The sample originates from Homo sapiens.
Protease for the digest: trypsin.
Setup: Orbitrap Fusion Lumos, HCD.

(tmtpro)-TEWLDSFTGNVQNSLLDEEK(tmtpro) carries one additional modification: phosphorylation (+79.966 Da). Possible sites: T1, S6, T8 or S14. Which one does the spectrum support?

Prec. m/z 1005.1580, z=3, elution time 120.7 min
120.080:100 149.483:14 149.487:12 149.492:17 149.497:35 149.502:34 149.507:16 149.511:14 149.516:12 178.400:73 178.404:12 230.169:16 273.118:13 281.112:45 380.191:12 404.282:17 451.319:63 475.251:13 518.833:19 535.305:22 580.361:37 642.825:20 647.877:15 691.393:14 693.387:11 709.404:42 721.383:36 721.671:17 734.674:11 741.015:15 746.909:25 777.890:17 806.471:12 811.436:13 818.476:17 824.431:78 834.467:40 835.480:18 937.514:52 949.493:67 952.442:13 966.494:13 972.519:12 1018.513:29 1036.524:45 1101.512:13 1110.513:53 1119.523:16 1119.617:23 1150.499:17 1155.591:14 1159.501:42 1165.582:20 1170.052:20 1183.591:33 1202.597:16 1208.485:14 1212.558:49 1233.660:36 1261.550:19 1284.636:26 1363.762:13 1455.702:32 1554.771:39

Ion evidence (b8 at 1284.636, b10 at 1455.702 and b11 at 1554.771) fits S14, not T8. When tested against b6 at 1036.524, b7 at 1183.591 and b11 at 1554.771, the placement at S14 holds and the placement at S6 does not. Ion(s) b4 at 834.467, b6 at 1036.524 and b11 at 1554.771: match for S14, no match for T1. S14 is the site: (tmtpro)-TEWLDSFTGNVQNS(ph)LLDEEK(tmtpro).

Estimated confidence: 0.99
Fragment assignments: 451.319 [y1] | 580.361 [y2] | 709.404 [y3] | 824.431 [y4] | 937.514 [y5] | 535.305 [b2] | 721.383 [b3] | 834.467 [b4] | 949.493 [b5] | 1036.524 [b6] | 1183.591 [b7] | 1284.636 [b8] | 1455.702 [b10] | 1554.771 [b11] | 691.393 [y3-H2O] | 1119.617 [y7-H3PO4] | 1233.660 [y8-H3PO4] | 1018.513 [b6-H2O] | 1165.582 [b7-H2O] | 693.387 [a3] | 806.471 [a4] | 1155.591 [a7] | 273.118 [int. TGN] | 120.080 [immonium F]